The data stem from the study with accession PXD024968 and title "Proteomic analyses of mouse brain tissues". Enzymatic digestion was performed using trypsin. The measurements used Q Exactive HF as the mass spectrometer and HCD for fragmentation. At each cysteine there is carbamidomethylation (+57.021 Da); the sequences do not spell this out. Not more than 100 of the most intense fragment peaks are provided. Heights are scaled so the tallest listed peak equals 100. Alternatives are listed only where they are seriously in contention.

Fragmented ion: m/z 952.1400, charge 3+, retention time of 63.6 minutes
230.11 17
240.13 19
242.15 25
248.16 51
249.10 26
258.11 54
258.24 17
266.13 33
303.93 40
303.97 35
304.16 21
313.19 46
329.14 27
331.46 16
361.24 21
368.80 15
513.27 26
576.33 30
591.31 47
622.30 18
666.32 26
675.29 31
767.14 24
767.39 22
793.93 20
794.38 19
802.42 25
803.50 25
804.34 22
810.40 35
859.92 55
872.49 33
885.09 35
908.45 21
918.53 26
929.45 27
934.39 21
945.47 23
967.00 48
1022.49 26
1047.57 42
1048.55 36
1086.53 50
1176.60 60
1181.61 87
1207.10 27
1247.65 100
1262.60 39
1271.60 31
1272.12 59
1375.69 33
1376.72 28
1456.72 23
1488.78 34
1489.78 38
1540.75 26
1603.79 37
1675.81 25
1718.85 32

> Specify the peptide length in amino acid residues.
It has 25 residues.

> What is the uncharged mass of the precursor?
It comes to 2853.398 Da, via (m/z − 1.00728) × 3.

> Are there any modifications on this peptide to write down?
Yes - oxidation on H6.

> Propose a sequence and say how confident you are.
ALQEAH(+15.99)QQTLDDLQAEEDKVNTLTK
Certainty: very likely, 90%

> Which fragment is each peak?
248.16 -> y2 +TK; 361.24 -> y3 +L; 576.33 -> y5 +NT; 803.50 -> y7 +KV; 918.53 -> y8 +D; 1047.57 -> y9 +E; 1176.60 -> y10 +E; 1247.65 -> y11 +A; 1375.69 -> y12 +Q; 1488.78 -> y13 +L; 1603.79 -> y14 +D; 802.42 -> y14 2+; 1718.85 -> y15 +D; 859.92 -> y15 2+; 967.00 -> y17 2+ +TL; 1207.10 -> y21 2+; 1271.60 -> y22 2+ +E; 313.19 -> b3 +ALQ; 513.27 -> b5 +EA; 666.32 -> b6 +H(+15.99); 794.38 -> b7 +Q; 1022.49 -> y18-NH3 2+; 1086.53 -> y19-NH3 2+; 1262.60 -> y22-H2O 2+; 230.11 -> int QT; 242.15 -> int LQ; 258.11 -> int QE; 329.14 -> int QEA; 1489.78 -> y13 13C

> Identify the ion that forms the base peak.
The peak at m/z 1247.65 comes from y11, that is, the last 11 residues (AEEDKVNTLTK), charge 1+.

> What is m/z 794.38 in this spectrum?
That's b7 at m/z 794.38, in other words the first 7 residues (ALQEAHQ), charge 1+.

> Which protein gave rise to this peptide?
Myosin-2 (Myh2, G3UW82), residues 1005 to 1029; the same sequence is also encoded elsewhere (other genes: 3).